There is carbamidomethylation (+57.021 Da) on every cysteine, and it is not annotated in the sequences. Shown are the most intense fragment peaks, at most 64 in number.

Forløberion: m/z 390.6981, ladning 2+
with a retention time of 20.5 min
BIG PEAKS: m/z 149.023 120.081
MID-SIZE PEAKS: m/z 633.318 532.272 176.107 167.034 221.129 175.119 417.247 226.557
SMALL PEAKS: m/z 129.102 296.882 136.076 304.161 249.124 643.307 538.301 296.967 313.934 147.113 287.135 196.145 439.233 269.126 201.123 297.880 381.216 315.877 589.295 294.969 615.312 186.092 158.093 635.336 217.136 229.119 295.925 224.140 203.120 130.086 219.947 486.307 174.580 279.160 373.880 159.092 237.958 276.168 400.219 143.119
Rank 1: FTVNDGK (75%)
Measured neutral mass: 779.382 Da
Identified fragments: [(120.08, "imm F"), (129.10, "y1-H2O"), (130.09, "y1-NH3"), (147.11, "y1"), (221.13, "a2"), (249.12, "b2"), (532.27, "y5"), (615.31, "y6-H2O"), (633.32, "y6")]

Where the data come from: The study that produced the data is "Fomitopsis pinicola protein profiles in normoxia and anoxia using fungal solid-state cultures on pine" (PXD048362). Biological source: Fomitopsis pinicola. Protease used: trypsin. Instrument | Orbitrap Exploris 480.